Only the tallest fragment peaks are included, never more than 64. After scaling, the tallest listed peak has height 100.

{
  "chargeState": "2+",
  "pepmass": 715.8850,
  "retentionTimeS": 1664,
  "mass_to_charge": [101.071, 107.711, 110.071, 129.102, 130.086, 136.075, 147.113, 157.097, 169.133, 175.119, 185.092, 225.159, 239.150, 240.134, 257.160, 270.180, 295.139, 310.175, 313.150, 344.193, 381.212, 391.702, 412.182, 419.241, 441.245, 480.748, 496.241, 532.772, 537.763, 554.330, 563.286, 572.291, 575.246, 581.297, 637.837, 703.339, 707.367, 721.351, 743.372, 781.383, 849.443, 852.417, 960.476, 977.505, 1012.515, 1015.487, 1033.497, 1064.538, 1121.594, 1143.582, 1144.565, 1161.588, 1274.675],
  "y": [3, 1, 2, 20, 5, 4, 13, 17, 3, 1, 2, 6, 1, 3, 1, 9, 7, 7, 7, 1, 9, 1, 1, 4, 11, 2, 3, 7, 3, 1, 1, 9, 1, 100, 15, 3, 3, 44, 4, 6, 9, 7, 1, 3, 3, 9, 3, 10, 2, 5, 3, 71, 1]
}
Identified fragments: 147.113 is y1 +K, 310.175 is y2 +Y, 381.212 is y3 +A, 496.241 is y4 +D, 721.351 is y6 +PQ, 849.443 is y7 +K, 977.505 is y8 +Q, 1064.538 is y9 +S, 532.772 is y9^2, 1161.588 is y10 +P, 581.297 is y10^2, 1274.675 is y11 +I, 637.837 is y11^2, 157.097 is b2 +GV, 270.180 is b3 +I, 1121.594 is b11, 130.086 is y1-NH3, 703.339 is y6-H2O, 960.476 is y8-NH3, 480.748 is y8-NH3^2, 1143.582 is y10-H2O, 1144.565 is y10-NH3, 572.291 is y10-H2O^2, 129.102 is a2, 707.367 is precursor-NH3^2, 185.092 is internal PS, 257.160 is internal QK, 295.139 is internal PSQ-H2O, 313.150 is internal PSQ, 344.193 is internal SQK, 412.182 is internal PQDA, 441.245 is internal PSQK, 575.246 is internal PQDAY, 101.071 is Imm-Q, 136.075 is Imm-Y
Peptide matches:
1) GVIPSQKPQDAYK 0.99
PTMs: none | Formula: C64H103N17O20 | Monoisotopic mass: 1429.7565 Da | Error: -0.8 ppm | Share of listed intensity explained: 87% | Bond coverage: 10 of 12 | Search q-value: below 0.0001 | From protein: Apolipophorins (100120378, A0A7M7G5E8) | Protein's organism: Nasonia vitripennis | Residues whose order the peaks leave open: G1-V2, P8-Q9

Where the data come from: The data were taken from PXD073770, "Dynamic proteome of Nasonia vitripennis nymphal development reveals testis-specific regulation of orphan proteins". Taxonomy: Nasonia vitripennis. The sample was digested using trypsin. Spectra from Q Exactive HF.